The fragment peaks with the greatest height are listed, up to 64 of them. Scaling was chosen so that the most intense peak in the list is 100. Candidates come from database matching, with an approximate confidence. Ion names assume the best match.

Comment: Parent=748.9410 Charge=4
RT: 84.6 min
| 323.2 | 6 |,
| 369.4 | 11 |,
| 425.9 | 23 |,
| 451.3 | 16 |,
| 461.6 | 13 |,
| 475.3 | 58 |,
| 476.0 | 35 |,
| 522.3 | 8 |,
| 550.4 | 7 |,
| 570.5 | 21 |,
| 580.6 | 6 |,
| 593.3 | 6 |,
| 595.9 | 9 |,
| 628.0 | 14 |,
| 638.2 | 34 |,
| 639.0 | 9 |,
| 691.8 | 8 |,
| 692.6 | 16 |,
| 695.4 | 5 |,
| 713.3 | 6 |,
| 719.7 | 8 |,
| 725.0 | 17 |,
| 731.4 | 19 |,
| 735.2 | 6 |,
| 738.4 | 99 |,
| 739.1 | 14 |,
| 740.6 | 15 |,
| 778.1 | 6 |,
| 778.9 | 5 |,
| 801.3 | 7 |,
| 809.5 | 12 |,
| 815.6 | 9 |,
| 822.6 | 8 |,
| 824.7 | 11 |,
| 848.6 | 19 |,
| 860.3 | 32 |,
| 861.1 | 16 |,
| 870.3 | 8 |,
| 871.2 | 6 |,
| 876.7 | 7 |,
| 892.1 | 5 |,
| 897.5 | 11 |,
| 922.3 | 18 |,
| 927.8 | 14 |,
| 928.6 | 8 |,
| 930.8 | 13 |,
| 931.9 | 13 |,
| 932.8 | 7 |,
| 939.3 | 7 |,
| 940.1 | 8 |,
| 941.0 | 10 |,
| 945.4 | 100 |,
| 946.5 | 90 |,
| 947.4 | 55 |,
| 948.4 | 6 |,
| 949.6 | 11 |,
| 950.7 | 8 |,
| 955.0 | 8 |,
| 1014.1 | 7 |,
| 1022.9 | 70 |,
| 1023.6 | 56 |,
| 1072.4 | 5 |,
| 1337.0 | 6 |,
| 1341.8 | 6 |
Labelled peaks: y1 +K[TMTpro] at 451.3, y2 +A at 522.3, y3 +A at 593.3, y5^2 +K[TMTpro]N at 570.5, y6^2 +D at 628.0, y10^2 at 860.3, y13^2 +PLD at 1022.9, y14^2 +V at 1072.4, b1^2 +[TMTpro]-K[TMTpro] at 369.4, b2^2 +L at 425.9, b3 +V at 949.6, b3^2 at 475.3, b5^2 +PL at 580.6, b6^2 +D at 638.2, b7^2 +Y at 719.7, b10^2 +GED at 870.3, b11^2 +D at 927.8, b14^3 +K[TMTpro]NA at 824.7, b8-H2O^2 at 739.1, a2 at 822.6, b3 iso1 at 950.7
Leading candidate: [TMTpro]-K[TMTpro]LVPLDYGEDDK[TMTpro]NAAK[TMTpro], 0.99
Formula: C110[13C]28H226N24[15N]8O39 | Mass error: -1.3 ppm | Share of listed intensity explained: 33% | Observed mass: 2991.735 Da | Order taken from the database: P4-L5, G8-D10, K12-N13

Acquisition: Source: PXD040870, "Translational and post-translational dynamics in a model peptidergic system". This sample is of Rattus norvegicus origin. Sample details: strain: Sprague Dawley; material: supraoptic nucleus (neuronal cell bodies); group: treatments mixed within TMT plex: control and 48 h water deprivation; fraction: 12. The protease used was trypsin. Measured on Orbitrap Fusion Lumos (CID). Low-resolution MS/MS; allow 0.5 m/z on fragment masses.